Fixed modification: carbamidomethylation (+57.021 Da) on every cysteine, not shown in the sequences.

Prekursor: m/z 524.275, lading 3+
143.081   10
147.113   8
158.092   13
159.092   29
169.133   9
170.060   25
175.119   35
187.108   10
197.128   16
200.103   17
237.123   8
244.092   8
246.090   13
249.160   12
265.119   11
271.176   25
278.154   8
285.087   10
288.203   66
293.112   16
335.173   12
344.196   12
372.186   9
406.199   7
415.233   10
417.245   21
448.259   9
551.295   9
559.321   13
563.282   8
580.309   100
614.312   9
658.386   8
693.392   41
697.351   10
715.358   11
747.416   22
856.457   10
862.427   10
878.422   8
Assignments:
- y1, 175.119
- y2, 288.203
- y3, 417.245
- y4, 580.309
- y5, 693.392
- y6, 856.457
- b3, 372.186
- b5, 614.312
- b6, 715.358
- b7, 878.422
- y1-NH3, 158.092
- y2-NH3, 271.176
- y4-NH3, 563.282
- b6-H2O, 697.351
- a3, 344.196
- int. TY-CO, 237.123
- int. NE, 244.092
- int. TY, 265.119
- int. YE, 293.112
- int. IYE, 406.199
Suggested sequence: KNELETYIYELR
Estimated probability: 99%
Molecular formula: C71H111N17O23
Calculated monoisotopic mass: 1569.8039 Da
Bonds covered: 8 of 11
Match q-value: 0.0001
Protein match: Heat shock protein hsp88 (MMYC01_200975, A0A175WGF5)
Position in protein: 650-661

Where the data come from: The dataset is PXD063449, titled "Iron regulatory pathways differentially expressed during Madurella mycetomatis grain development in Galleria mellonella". organism=Madurella mycetomatis. Sample conditions: strain: MM55; material: mycelia; treatment: iron limitation; time: 7 days; medium: iron-deplete yeast nitrogen base with glucose and glutamine, pH 6.5; extract: SDS lysate, FASP tryptic digest. The protease used was trypsin. The mass spectrometer used was Q Exactive, with HCD as the fragmentation method.